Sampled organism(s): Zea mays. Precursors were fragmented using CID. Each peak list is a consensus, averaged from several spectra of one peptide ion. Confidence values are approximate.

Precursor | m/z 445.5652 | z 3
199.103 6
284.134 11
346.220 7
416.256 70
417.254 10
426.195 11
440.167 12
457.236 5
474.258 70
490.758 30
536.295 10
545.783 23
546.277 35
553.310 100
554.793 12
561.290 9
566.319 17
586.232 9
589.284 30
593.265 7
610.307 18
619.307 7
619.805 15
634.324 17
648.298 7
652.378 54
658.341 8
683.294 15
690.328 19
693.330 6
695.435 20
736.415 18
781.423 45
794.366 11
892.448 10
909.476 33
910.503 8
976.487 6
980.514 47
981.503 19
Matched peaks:
* 416.256 = y4
* 553.310 = y5 +H
* 652.378 = y6 +V
* 781.423 = y7 +E
* 909.476 = y8 +Q
* 980.514 = y9 +A
* 490.758 = y9^2
* 554.793 = y10^2 +Q
* 619.307 = y11^2 +E
* 426.195 = b4
* 683.294 = b6 +QE
* 536.295 = y5-NH3
* 892.448 = y8-NH3
* 545.783 = y10-H2O^2
* 546.277 = y10-NH3^2
* 610.307 = y11-H2O^2
* 199.103 = a2
* 417.254 = y4 13C
* 981.503 = y9 13C
Peptide candidates:
#1 PEQAQEVHAAVR [high]
PTMs: none
Chemical formula: C56H91N19O19
Theoretical neutral mass: 1333.6739 Da